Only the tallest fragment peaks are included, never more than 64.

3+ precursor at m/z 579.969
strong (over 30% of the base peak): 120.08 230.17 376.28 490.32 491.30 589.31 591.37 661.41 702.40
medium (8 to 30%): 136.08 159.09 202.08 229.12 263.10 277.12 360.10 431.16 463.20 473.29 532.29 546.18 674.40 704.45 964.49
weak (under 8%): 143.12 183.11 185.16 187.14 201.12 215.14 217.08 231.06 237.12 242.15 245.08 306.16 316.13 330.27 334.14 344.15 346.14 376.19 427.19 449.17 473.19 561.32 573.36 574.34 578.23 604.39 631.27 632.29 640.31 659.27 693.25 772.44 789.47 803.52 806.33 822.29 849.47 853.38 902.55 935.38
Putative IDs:
- IDDEWFEVITNK[TMT6plex] (0.99)
Theoretical neutral mass: 1736.8824 Da; Bond coverage: 10 of 11; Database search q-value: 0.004; Measured neutral mass: 1736.885 Da; Order taken from the database: I1-D2
Identified fragments:
| m/z | ion |
|---|---|
| 591.37 | y3 |
| 120.08 | imm. F |
| 376.28 | y1 |
| 490.32 | y2 |
| 230.17 | whole tag |
| 704.45 | y4 |
| 159.09 | imm. W |
| 360.10 | internal DDE |
| 277.12 | internal FE |
| 546.18 | internal DDEW |
| 431.16 | internal DEW |
| 473.29 | y2-NH3 |
| 463.20 | internal EWF |
| 229.12 | b2 |
| 201.12 | a2 |
| 574.34 | y3-NH3 |
| 344.15 | b3 |
| 473.19 | b4 |
| 659.27 | b5 |
| 217.08 | internal DE-CO |
| 631.27 | a5 |
| 803.52 | y5 |
| 245.08 | internal DE |
| 806.33 | b6 |
| 187.14 | internal IT-CO |
| 376.19 | internal FEV |
| 316.13 | internal EW |
| 215.14 | internal IT |
| 573.36 | y3-H2O |
| 231.06 | internal DD |
| 935.38 | b7 |
| 578.23 | internal DEWF |

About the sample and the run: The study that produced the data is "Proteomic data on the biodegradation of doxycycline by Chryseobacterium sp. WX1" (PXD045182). The sample under study is from Chryseobacterium sp. P567. Conditions of this sample: strain: WX1; material: cells; time: 24 h; medium: doxycycline degradation medium. Digest: trypsin. Instrument and fragmentation method: Orbitrap Exploris 480, HCD.